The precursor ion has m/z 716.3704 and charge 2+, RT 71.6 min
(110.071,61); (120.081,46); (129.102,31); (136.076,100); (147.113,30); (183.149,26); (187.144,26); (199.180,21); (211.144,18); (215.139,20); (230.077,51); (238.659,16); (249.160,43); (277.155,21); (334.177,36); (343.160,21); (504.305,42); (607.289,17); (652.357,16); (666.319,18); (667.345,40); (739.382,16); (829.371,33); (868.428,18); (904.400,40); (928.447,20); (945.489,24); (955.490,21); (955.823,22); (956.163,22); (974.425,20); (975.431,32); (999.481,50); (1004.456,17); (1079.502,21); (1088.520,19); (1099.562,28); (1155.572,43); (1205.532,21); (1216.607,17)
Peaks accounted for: 147.113 = y1, 666.319 = y6, 829.371 = y7, 928.447 = y8, 999.481 = y9, 1155.572 = y11, 277.155 = b2, 334.177 = b3, 129.102 = y1-H2O, 249.160 = a2, 136.076 = imm. Y
Peptide call: IYGVAVYTGMETK
ID confidence: 90%
Other contenders: n/a
Formula: C65H102N14O20S
Theoretical neutral mass: 1430.7116 Da
Protein match: Phospholipid-transporting ATPase (Atp11c, D3ZFC5)
Residues: 257-269
Species: Rattus norvegicus
Precursor neutral mass: 1430.726 Da

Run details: The sample derives from Rattus norvegicus. Conditions of this sample: strain: BXH6 recombinant inbred; material: liver; genotype: wild type. Proteins were proteolysed with trypsin. Fragmentation by HCD; spectra measured on Orbitrap Exploris 480.